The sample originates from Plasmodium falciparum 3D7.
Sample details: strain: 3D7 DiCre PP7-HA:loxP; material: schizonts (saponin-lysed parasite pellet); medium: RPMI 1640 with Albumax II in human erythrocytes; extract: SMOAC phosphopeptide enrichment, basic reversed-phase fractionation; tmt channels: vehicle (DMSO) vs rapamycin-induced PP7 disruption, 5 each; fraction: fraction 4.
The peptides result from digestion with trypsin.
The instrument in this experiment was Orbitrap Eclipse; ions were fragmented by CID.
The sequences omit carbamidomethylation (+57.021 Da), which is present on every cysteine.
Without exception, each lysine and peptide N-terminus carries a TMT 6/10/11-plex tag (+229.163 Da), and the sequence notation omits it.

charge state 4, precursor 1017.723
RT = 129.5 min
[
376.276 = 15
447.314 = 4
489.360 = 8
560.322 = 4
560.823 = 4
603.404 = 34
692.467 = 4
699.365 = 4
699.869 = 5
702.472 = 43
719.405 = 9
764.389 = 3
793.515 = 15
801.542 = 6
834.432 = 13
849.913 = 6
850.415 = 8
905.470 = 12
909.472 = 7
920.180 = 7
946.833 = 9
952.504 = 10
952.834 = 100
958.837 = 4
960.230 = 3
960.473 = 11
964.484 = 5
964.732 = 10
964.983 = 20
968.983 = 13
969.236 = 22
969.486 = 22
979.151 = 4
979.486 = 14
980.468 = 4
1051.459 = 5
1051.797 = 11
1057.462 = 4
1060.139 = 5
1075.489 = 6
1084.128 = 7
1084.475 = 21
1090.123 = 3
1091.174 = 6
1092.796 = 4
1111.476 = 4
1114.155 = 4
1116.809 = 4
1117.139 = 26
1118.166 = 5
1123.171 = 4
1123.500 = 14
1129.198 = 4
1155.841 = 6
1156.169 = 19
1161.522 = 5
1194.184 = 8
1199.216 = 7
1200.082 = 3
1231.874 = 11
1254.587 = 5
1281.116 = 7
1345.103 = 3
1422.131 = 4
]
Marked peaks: y1+ (376.276); y2+ (489.360); y3+ (603.404); y4+ (702.472); y5+ (801.542); y16++ (1075.489); b4+ (692.467); b5+ (793.515); b8++ (560.322); b10++ (699.365); b13++ (849.913); b28+++ (1155.841); b8++ M+1 (560.823); b10++ M+1 (699.869); b13++ M+1 (850.415); b28+++ M+1 (1156.169)
Call: IIHVTPNDYDEGDGYVEHIYS(+79.97)DGSNS(+79.97)VVNIK
ID confidence: very low, 30%
Also possible: IIHVTPNDYDEGDGYVEHIYSDGS(+79.97)NS(+79.97)VVNIK (very low, 25%); IIHVTPNDYDEGDGYVEHIYS(+79.97)DGS(+79.97)NSVVNIK (very low, 25%)
The fragments leave the site open.
Neutral mass: 4066.863 Da